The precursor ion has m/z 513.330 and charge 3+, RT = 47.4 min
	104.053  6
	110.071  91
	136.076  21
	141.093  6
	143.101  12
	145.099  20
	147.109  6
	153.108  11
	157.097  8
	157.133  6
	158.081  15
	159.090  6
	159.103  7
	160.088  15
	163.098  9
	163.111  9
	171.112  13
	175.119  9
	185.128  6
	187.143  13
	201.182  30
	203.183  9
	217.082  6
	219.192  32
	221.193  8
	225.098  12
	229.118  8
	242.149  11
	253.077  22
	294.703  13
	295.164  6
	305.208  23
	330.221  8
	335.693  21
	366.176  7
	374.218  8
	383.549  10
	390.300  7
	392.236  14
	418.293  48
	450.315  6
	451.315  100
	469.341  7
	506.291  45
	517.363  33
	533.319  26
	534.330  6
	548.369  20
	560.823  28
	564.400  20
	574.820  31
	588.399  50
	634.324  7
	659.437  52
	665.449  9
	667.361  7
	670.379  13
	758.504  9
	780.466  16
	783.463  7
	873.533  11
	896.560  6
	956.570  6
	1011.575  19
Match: [iTRAQ8plex]-IVAAVDTIK[iTRAQ8plex]
Reliability: very strong
Formula: C56[13C]14H124N16[15N]2O19 | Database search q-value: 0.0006 | Protein: Phosphoglycerate kinase (C7M84_020149, A0A423SCY3) | Position in protein: 39-47 | Taxon: Penaeus vannamei | Precursor neutral mass: 1536.968 Da
Labelled peaks:
| m/z | ion |
|---|---|
| 242.149 | VAA internal |
| 305.208 | intact tag |
| 390.300 | a1 |
| 418.293 | b1 |
| 451.315 | y1 |
| 517.363 | b2 |
| 564.400 | y2 |
| 588.399 | b3 |
| 659.437 | b4 |
| 665.449 | y3 |
| 758.504 | b5 |
| 780.466 | y4 |
| 873.533 | b6 |
| 956.570 | b7-H2O |

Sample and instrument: Sample source (organism): Penaeus vannamei. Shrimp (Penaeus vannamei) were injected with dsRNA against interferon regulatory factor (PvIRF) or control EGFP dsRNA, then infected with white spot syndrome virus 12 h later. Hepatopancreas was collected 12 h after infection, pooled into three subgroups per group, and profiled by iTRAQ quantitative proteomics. Recorded for this sample: material: hepatopancreas; treatment: white spot syndrome virus infection; time: 12 h post infection. Digestion was done with trypsin. Acquisition was done on Q Exactive HF.